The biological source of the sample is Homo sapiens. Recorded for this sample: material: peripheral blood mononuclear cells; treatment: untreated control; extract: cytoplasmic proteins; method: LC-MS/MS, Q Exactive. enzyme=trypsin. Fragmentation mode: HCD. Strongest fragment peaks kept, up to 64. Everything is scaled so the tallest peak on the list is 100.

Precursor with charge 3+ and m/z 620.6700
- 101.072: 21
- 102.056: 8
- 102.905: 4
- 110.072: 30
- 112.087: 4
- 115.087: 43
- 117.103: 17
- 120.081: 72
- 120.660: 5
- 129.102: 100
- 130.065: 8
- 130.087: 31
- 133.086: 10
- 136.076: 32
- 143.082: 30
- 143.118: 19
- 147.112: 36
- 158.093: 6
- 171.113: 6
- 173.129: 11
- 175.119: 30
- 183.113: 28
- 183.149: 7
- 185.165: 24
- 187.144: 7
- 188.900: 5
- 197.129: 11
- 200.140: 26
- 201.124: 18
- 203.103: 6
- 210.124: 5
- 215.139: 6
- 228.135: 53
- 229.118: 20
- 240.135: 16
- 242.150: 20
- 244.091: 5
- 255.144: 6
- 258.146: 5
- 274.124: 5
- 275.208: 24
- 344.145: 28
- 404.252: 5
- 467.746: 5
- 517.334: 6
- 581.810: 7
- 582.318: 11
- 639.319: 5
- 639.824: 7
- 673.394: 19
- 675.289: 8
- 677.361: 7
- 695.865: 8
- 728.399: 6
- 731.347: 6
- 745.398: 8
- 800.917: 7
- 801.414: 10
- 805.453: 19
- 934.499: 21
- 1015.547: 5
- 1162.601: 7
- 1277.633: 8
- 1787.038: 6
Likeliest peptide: AAVQVLDDIEKC[Carbamidomethyl]LEKK picked at isotope +1
Match confidence: 90%
Formula: C80H139N21O27S
Theoretical neutral mass: 1857.9870 Da
Explained intensity: 45%
Bonds covered: 13 of 15
Protein: Methylmalonyl-CoA mutase, mitochondrial (MMUT, P22033)
Protein positions: 731-746
Measured neutral mass: 1858.988 Da (M+1 peak)
Order not fixed by the main ion series: D8-I9
Peak identities:
imm Q: 101.072
imm E: 102.056
a2: 115.087
y1-H2O: 129.102
y1-NH3: 130.087
b2: 143.082
y1: 147.112
b3: 242.150
y2: 275.208
internal-LDD: 344.145
y3: 404.252
y7^2: 467.746
y4: 517.334
y9^2: 581.810
y10^2: 639.319
y10^2 iso1: 639.824
y5: 677.361
y11^2: 695.865
y12^2: 745.398
y13-NH3^2: 800.917
y13-NH3^2 iso1: 801.414
y6: 805.453
y7: 934.499
y9: 1162.601
y10: 1277.633